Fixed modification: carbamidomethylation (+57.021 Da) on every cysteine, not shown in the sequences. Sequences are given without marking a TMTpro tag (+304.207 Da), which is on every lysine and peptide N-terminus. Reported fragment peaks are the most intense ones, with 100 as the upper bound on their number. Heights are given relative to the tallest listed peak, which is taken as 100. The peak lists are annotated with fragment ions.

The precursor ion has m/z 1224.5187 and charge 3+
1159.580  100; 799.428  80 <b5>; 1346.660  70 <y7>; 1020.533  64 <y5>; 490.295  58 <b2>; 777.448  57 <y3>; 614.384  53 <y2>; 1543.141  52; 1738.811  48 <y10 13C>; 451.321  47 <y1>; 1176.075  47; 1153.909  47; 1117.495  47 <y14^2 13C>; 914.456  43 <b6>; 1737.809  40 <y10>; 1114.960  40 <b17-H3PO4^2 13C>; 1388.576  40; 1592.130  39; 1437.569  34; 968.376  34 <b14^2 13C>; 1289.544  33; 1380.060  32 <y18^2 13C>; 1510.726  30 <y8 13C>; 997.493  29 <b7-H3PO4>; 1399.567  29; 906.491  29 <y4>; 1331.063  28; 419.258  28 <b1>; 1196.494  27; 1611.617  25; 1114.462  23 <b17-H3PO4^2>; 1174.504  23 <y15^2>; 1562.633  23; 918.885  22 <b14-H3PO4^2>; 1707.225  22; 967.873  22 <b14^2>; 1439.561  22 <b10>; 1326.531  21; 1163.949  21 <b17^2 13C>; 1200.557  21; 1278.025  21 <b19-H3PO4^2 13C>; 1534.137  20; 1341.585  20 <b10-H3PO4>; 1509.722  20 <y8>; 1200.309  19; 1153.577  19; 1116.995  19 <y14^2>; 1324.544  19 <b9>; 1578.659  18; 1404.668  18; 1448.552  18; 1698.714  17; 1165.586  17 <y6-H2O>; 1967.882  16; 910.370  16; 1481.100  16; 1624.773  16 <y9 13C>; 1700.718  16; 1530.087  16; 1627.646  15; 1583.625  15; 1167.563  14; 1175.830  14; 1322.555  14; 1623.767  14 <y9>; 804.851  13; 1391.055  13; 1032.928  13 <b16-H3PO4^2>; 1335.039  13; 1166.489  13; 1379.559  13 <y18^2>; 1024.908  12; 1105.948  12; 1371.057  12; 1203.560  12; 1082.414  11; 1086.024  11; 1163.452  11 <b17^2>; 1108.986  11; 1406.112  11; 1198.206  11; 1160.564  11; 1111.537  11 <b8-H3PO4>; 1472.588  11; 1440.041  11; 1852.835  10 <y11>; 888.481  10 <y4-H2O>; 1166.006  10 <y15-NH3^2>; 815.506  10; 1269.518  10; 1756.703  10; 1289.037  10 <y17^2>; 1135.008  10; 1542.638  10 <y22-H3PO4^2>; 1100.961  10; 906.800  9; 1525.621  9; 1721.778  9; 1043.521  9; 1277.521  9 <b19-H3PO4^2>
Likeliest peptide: NAPPDDT[Phospho]NDDHENDNNYYYNEYYK 0.99
Modified residues: phosphorylation on T7 | Explained intensity: 51% | Protein match: Uncharacterized protein (PF3D7_0723400, Q8IBL9) | Taxon: Plasmodium falciparum | Precursor neutral mass: 3670.534 Da

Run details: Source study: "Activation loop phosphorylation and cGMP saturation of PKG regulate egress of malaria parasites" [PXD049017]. The biological material was derived from Plasmodium falciparum 3D7. Conditions of this sample: strain: 3D7; material: schizonts; treatment: compound 2 for 2 h then washout for 15 min; extract: phosphopeptides (SMOAC TiO2 and Fe-NTA), high pH reversed-phase fraction; tmt mix: PKG-GFP control, pkg T695A and pkg T695E lines (rapamycin treated), 3 biological x 2 technical replicates; fraction: 4. The peptides come from proteins digested with trypsin. Spectra from Orbitrap Eclipse, fragmentation method CID.